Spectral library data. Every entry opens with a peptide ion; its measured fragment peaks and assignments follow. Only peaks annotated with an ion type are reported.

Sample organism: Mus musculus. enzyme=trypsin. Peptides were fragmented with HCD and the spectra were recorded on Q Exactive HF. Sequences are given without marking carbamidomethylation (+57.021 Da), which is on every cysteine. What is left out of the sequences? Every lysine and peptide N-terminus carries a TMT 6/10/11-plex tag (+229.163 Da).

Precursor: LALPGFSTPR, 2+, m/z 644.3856
120.081 34 Imm-F
155.082 14 internal PG
158.092 20 y1-NH3
175.119 42 y1
230.170 100 cleaved tag
255.145 38 y2-NH3
272.171 22 y2
302.150 16 internal PGF
315.259 24 a1
343.254 48 b1
356.193 5 y3-NH3
373.220 5 y3
386.296 10 a2
389.182 5 internal PGFS
414.291 82 b2
460.251 2 y4
490.230 8 internal PGFST
499.380 12 a3
527.376 59 b3
664.341 2 y6
681.450 21 b5
744.368 6 y7-NH3
761.394 33 y7
800.521 8 a6
828.518 7 b6
874.478 5 y8
915.552 6 b7
945.516 19 y9
Match confidence: high

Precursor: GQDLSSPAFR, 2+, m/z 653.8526
120.081 38 Imm-F
141.102 4 internal PA-CO
158.093 18 y1-NH3
169.097 18 internal PA
175.119 55 y1
230.171 100 cleaved tag
259.197 5 a1
287.192 17 b1
305.161 18 y2-NH3
316.165 4 internal PAF
322.187 4 y2
387.255 5 a2
415.250 12 b2
473.251 25 y4-NH3
490.277 12 y4
530.277 76 b3
643.361 20 b4
664.343 5 y6
702.400 5 a5
712.382 10 b5-H2O
730.392 16 b5
777.425 39 y7
789.430 11 a6
799.415 14 b6-H2O
817.427 19 b6
892.453 4 y8
957.519 4 a8
985.512 9 b8
Match confidence: high

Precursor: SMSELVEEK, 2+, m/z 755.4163
230.170 100 cleaved tag
289.207 4 a1
317.202 16 b1
358.265 23 y1-H2O
376.276 22 y1
420.248 10 a2
448.242 9 b2
505.318 12 y2
507.280 4 a3
535.275 9 b3
634.361 12 y3
636.321 10 a4
646.308 3 b4-H2O
664.318 38 b4
733.431 8 y4
749.406 3 a5
777.401 20 b5
876.469 12 b6
1005.512 10 b7
Match confidence: high

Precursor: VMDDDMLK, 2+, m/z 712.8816
230.170 100 cleaved tag
301.244 5 a1
329.239 17 b1
376.275 35 y1
575.307 8 b3
620.401 8 y3
690.333 6 b4
805.359 15 b5
936.400 7 b6
Match confidence: high

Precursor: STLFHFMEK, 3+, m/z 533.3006
120.081 67 Imm-F
230.170 57 cleaved tag
257.140 9 internal FH-CO
285.135 13 internal FH
289.208 3 a1
317.202 10 b1
376.275 28 y1
390.255 11 a2
400.239 9 b2-H2O
408.234 3 b5++
418.250 62 b2
487.308 16 y2-H2O
503.339 31 a3
505.318 28 y2
513.324 10 b3-H2O
531.334 100 b3
636.359 40 y3
650.408 26 a4
678.403 81 b4
783.428 28 y4
Match confidence: high